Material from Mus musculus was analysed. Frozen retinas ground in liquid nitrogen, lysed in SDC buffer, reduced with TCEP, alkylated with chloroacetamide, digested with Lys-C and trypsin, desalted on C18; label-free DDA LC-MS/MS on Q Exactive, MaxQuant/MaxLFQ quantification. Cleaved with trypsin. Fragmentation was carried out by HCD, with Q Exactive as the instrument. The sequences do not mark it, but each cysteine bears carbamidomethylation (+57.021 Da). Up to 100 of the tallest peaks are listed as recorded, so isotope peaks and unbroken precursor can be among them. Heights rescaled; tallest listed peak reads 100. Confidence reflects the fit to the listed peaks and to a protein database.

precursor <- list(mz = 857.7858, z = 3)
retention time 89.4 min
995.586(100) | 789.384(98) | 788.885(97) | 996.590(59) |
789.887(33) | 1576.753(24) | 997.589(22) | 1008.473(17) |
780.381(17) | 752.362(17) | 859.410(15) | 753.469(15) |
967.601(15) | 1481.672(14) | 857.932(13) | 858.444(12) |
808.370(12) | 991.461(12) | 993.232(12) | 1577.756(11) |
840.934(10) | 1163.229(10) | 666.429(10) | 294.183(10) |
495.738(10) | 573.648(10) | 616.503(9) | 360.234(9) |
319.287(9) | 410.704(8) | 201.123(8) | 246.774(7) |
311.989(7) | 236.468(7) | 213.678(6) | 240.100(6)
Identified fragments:
ion	m/z
y2 +FK	294.183
y7	752.362
y9 +QQ	1008.473
y15	1576.753
y15²⁺	788.885
b6	666.429
b7 +S	753.469
b9 +IE	995.586
y9-NH3	991.461
y9-H2O²⁺	495.738
y15-NH3²⁺	780.381
int IS	201.123
y15²⁺ iso1	789.384
y15²⁺ iso2	789.887
b9 iso1	996.590
b9 iso2	997.589
y15 iso1	1577.756
Likeliest peptide: LRSPVISIEPPSSTVQQGQDASFK
P(correct): 0.90
Next best: none
Modifications: none | Chemical formula: C112H183N31O38 | Monoisotopic mass: 2570.3340 Da | Precursor mass error: +0.6 ppm | Explained intensity: 74% | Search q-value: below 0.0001 | Taxon: Mus musculus | Precursor neutral mass: 2570.336 Da | Residues the ladder does not order: L1-I6, I8-E9, P10-V15, G18-S22, F23-K24